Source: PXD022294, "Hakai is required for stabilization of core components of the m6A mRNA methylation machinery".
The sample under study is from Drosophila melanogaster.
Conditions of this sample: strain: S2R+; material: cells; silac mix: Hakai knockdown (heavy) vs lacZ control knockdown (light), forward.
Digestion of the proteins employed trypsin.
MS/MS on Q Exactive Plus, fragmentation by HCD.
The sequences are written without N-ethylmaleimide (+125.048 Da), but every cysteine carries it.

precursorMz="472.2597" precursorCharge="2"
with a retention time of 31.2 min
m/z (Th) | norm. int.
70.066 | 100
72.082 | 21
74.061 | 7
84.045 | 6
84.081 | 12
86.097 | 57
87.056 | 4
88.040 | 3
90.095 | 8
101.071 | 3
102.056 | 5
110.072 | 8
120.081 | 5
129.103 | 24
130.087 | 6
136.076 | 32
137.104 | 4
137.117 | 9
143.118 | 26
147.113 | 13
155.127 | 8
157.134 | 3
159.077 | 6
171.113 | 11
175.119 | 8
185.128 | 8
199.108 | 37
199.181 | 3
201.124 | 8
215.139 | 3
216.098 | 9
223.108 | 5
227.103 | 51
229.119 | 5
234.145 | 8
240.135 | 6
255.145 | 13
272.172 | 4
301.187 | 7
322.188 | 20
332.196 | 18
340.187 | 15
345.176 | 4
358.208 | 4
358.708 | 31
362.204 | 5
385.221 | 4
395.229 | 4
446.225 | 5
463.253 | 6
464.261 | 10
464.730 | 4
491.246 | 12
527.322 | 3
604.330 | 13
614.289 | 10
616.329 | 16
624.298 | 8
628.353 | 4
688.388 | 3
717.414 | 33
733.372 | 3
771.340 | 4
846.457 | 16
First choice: PELIEQSK [99%]
Modified residues: none | Precursor error: +2.8 ppm | Share of listed intensity explained: 53% | Backbone bonds with an ion: 7 of 7 | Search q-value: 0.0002 | Source protein: Phosphoenolpyruvate carboxykinase [GTP] (Pepck1, P20007) | Residues: 2-9 | Taxon: Drosophila melanogaster | Precursor neutral mass: 942.505 Da | Order not shown by the fragments: none
Assigned peaks:
- 70.066: imm P
- 84.045: imm E-H2O
- 84.081: imm K-NH3
- 86.097: imm L/I
- 101.071: imm Q
- 102.056: imm E
- 129.103: y(1)-H2O
- 130.087: y(1)-NH3
- 147.113: y(1)
- 199.108: a(2)
- 216.098: int QS
- 227.103: b(2)
- 234.145: y(2)
- 340.187: b(3)
- 345.176: y(3)-NH3
- 362.204: y(3)
- 463.253: precursor-H2O++
- 491.246: y(4)
- 604.330: y(5)
- 717.414: y(6)
- 846.457: y(7)